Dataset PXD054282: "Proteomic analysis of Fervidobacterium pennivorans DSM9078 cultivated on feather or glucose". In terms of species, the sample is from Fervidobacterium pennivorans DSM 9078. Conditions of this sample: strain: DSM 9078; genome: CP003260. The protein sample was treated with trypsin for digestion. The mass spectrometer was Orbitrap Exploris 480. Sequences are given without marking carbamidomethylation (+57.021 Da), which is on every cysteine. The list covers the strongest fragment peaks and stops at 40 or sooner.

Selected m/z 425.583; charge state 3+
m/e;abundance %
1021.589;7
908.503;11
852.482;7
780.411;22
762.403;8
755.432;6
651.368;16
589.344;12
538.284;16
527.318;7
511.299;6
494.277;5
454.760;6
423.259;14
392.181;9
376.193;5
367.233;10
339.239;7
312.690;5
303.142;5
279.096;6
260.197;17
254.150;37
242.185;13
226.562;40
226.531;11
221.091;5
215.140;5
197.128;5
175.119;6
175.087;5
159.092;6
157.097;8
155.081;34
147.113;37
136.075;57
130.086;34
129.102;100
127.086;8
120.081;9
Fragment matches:
mz,ion
127.086,a2
129.102,y1-H2O
130.086,y1-NH3
136.075,Y immonium
147.113,y1
155.081,b2
157.097,internal-GV
242.185,y2-H2O
254.150,b3
260.197,y2
279.096,internal-DY
312.690,b6 2+
339.239,a4
367.233,b4
392.181,internal-LDY
423.259,y3
454.760,y7 2+
511.299,y8 2+
538.284,y4
589.344,y10 2+
651.368,y5
762.403,y6-H2O
780.411,y6
852.482,b8
908.503,y7
1021.589,y8
Putative peptide: PGVLKELDYLK
Chance of being right: 0.99
Modified residues: none
Elemental formula: C60H99N13O17
Calculated monoisotopic mass: 1273.7282 Da
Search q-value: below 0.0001
Specificity: one end was not made by the enzyme
Order not shown by the fragments: none